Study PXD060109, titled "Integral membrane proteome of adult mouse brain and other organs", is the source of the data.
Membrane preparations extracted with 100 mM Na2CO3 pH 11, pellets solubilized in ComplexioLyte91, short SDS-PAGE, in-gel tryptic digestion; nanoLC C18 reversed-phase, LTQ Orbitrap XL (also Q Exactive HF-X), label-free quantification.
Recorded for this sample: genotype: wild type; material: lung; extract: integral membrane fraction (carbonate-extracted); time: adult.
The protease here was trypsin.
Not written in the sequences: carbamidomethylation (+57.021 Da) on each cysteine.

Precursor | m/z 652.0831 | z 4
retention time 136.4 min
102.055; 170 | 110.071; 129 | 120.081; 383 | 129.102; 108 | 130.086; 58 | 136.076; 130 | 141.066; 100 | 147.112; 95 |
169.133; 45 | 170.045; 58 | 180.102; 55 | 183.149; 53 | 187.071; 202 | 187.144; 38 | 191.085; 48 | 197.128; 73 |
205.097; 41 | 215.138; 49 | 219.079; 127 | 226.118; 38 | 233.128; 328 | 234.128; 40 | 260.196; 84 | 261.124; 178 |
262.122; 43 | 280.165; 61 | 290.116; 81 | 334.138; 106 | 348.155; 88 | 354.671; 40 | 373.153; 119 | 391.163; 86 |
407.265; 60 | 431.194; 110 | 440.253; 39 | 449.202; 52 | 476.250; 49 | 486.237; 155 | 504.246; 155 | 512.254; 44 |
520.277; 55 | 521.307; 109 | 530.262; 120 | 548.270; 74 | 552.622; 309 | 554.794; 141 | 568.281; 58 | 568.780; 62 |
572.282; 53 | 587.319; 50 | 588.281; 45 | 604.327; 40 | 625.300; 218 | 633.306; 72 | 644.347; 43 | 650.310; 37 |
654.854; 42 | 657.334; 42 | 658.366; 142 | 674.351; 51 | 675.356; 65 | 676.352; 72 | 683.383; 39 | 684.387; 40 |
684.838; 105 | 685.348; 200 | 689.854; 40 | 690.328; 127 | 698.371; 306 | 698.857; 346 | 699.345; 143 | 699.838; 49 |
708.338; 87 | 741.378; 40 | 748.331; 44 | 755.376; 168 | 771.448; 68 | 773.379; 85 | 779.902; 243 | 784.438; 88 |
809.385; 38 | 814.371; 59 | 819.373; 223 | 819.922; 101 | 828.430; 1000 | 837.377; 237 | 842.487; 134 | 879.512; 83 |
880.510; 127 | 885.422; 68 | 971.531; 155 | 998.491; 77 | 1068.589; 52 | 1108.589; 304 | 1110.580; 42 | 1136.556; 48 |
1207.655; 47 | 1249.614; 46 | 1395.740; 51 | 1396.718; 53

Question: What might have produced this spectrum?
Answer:
- M[Oxidation]AATLFGEIPYSTVHEALHNFLK: 99%

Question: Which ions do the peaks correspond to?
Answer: immonium E at 102.06; immonium H at 110.07; immonium F at 120.08; y1-H2O at 129.10; y1-NH3 at 130.09; immonium Y at 136.08; y1 at 147.11; internal GE at 187.07; internal TL-CO at 187.14; a2 at 191.09; internal TL-H2O at 197.13; internal FG at 205.10; internal TL at 215.14; b2 at 219.08; b3-CH4SO at 226.12; internal PY-CO at 233.13; y2 at 260.20; internal PY at 261.12; a3 at 262.12; b3 at 290.12; internal FGE at 334.14; internal PYS at 348.16; b4-H2O at 373.15; b4 at 391.16; y3 at 407.27; b5-CH4SO at 440.25; internal PYST at 449.20; a5 at 476.25; b5-H2O at 486.24; b5 at 504.25; y4 at 521.31; internal PYSTV at 548.27; y14+++ at 552.62; y9++ at 554.79; b6-CH4SO at 587.32; y10++ at 604.33; b6-H2O at 633.31; y11++ at 654.85; y5 at 658.37; y12-NH3++ at 689.85; b7-H2O at 690.33; y12++ at 698.37; b7 at 708.34; y6 at 771.45; b8-CH4SO at 773.38; y13++ at 779.90; a8 at 809.39; b8-H2O at 819.37; y14-NH3++ at 819.92; y14++ at 828.43; b8 at 837.38; y7 at 842.49; y8 at 971.53; y9 at 1108.59; y10 at 1207.66; y12 at 1395.74

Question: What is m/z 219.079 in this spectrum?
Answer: The ion b2 accounts for m/z 219.079: the first 2 residues (MA), charge 1+.

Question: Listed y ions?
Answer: y1, y2, y3, y4, y5, y6, y7, y8, y9, y10, y11, y12, y13 and y14.

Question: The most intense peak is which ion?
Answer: Peak at m/z 828.430, assigned y14++: the last 14 residues (PYSTVHEALHNFLK), charge 2+.